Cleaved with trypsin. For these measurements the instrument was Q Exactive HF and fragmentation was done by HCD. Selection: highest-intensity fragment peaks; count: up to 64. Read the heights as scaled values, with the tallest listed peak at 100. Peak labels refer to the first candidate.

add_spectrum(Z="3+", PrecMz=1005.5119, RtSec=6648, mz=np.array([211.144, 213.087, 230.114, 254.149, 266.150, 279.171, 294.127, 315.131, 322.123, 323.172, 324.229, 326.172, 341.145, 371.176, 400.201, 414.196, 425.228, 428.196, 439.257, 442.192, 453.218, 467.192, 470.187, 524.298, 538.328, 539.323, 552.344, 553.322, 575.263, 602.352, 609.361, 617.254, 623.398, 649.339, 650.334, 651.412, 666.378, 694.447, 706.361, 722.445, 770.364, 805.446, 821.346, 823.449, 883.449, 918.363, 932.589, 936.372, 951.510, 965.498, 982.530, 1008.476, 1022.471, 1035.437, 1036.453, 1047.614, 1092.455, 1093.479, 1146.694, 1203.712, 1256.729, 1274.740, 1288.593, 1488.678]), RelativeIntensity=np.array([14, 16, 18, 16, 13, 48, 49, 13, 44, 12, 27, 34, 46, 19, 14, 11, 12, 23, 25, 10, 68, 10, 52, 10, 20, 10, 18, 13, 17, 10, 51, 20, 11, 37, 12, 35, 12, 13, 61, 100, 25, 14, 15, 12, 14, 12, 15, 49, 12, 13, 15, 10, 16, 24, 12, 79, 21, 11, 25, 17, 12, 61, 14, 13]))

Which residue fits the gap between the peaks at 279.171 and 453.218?
The peaks are 174.047 apart, matching cysteine (C) with propionamide with residue mass 174.046.

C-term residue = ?
Leucine or isoleucine [L/I].

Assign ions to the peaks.
279.171 [y2 +FL], 453.218 [y3 +C[+71.0371]], 649.339 [y5 +PV], 706.361 [y6 +G], 211.144 [b2 +LP], 324.229 [b3 +I], 552.344 [b5 +ID], 651.412 [b6 +V], 722.445 [b7 +A], 932.589 [b9 +PL], 1047.614 [b10 +D], 1146.694 [b11 +V], 1203.712 [b12 +G], 1274.740 [b13 +A], 1256.729 [b13-H2O], 694.447 [a7], 254.149 [internal VGP], 326.172 [internal PLD], 341.145 [internal PDQ], 371.176 [internal PVC[+71.0371]], 428.196 [internal GPVC[+71.0371]], 439.257 [internal PIID], 467.192 [internal FGFD], 470.187 [internal PDQE], 538.328 [internal PIIDV], 609.361 [internal PIIDVA]

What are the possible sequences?
LPIIDVAPLDVGAPDQEFGFDVGPVC[+71.0371]FL [highly likely, 90%]

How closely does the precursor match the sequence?
Expected m/z 1005.5122; deviation -0.3 ppm.

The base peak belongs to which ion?
The ion b7 accounts for m/z 722.445: the first 7 residues (LPIIDVA), charge 1+.

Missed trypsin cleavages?
No site was missed.

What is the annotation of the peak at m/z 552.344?
Peak at m/z 552.344, assigned b5: the first 5 residues (LPIID), charge 1+.